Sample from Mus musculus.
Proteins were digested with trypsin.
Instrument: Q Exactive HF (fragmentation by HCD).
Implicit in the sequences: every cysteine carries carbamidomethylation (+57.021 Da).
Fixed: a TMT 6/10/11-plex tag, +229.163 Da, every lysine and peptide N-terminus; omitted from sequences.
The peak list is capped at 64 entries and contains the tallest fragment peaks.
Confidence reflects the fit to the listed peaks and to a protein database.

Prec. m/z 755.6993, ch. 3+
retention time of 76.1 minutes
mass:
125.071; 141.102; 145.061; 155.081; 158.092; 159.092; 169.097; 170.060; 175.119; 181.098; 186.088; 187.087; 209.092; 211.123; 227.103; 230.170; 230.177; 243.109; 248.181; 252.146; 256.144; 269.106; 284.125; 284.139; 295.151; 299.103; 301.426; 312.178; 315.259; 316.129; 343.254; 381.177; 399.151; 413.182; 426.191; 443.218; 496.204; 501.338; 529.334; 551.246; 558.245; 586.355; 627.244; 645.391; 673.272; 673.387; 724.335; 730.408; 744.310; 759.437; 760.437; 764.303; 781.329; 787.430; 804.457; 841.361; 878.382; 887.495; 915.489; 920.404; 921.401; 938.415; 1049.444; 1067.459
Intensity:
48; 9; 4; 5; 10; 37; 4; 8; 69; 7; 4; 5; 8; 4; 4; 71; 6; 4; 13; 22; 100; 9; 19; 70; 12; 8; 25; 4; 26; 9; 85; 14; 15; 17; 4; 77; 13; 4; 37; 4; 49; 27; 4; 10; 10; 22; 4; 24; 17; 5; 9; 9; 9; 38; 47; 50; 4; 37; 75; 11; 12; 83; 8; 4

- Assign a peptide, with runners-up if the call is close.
  LWGSGGQPWEPPADDMHR
P(correct): 99%

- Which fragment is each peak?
  int. PW-CO (256.144), b1 (343.254), y8 (938.415), y3 (443.218), b7 (915.489), cleaved tag (230.170), int. PW (284.139), y1 (175.119), y7 (841.361), y4 (558.245), b6 (787.430), imm. W (159.092), b2 (529.334), a7 (887.495), b3 (586.355), a1 (315.259), b5 (730.408), b4 (673.387), int. PAD (284.125), y6 (744.310), int. PWE (413.182), int. PADD (399.151), int. PPAD (381.177), int. PPADD (496.204), y2-NH3 (295.151), y8-H2O iso1 (921.401), y8-H2O (920.404), y5 (673.272), a4 (645.391), y1-NH3 (158.092), int. PA-CO (141.102), int. WE (316.129), int. MH (269.106), y9-H2O (1049.444), int. EP-H2O (209.092), a6 (759.437), y3-NH3 (426.191), int. EP (227.103), int. GGQ (243.109), y2 (312.178), int. GS (145.061), a2 (501.338), int. GQ (186.088), int. PPADDM (627.244), int. PA (169.097), y9 (1067.459)

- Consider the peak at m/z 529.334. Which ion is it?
  The ion b2 accounts for m/z 529.334: the first 2 residues (LW), charge 1+.

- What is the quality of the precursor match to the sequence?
  The calculated m/z equals 755.6951; accordingly, the error equals +5.5 ppm.

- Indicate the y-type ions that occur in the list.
  y1, y2, y3, y4, y5, y6, y7, y8 and y9.

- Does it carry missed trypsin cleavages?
  The peptide contains none.